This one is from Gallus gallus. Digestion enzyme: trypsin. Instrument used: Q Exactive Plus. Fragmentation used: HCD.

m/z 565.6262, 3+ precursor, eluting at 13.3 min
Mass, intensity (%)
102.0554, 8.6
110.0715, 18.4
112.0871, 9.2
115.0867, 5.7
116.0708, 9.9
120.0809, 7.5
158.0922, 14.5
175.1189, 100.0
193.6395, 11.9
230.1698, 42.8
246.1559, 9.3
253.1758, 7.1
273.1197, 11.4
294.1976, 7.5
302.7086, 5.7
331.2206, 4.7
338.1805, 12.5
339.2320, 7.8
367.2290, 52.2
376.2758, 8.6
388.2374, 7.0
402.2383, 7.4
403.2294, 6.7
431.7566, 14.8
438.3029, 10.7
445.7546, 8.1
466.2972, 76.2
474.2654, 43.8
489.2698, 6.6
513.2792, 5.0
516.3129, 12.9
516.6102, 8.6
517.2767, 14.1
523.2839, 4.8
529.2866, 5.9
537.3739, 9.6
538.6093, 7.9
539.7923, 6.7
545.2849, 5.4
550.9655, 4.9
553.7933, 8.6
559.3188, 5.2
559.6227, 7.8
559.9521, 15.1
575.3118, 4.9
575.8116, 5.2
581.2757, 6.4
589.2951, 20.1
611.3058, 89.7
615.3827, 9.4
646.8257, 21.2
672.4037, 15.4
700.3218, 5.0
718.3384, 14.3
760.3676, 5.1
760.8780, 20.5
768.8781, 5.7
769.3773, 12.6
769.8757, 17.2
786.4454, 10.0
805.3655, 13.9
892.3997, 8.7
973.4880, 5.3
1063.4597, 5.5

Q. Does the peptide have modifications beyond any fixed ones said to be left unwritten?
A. Yes, it bears a TMT 6/10/11-plex tag on the N-terminus.

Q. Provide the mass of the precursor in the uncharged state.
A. In daltons, 1693.857, from (m/z − 1.00728) × 3.

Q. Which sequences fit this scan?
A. (tmt)-RFVGNSSEDALDR, near certain, 99%

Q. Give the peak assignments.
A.
175.1189	y1
611.3058	b9^2
474.2654	y4
230.1698	cleaved tag
646.8257	b10^2
760.8780	b12^2
589.2951	y5
672.4037	b4-17
559.9521	p-17^3
158.0922	y1-17
718.3384	y6
805.3655	y7
516.3129	b2-17
193.6395	b1^2
273.1197	y2-17
786.4454	b5-17
615.3827	b3-17
112.0871	imm R-17
892.3997	y8
102.0554	imm E
553.7933	b8^2
445.7546	b6^2
559.6227	p-18^3
120.0809	imm F
402.2383	b5^2
403.2294	y3
489.2698	b7^2
1063.4597	y10
545.2849	b8-17^2
700.3218	y6-18

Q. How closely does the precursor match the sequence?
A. Calculated m/z: 565.6268; error: -1.1 ppm.

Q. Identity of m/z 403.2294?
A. Ion y3 is the peak at m/z 403.2294: the last 3 residues (LDR), charge 1+.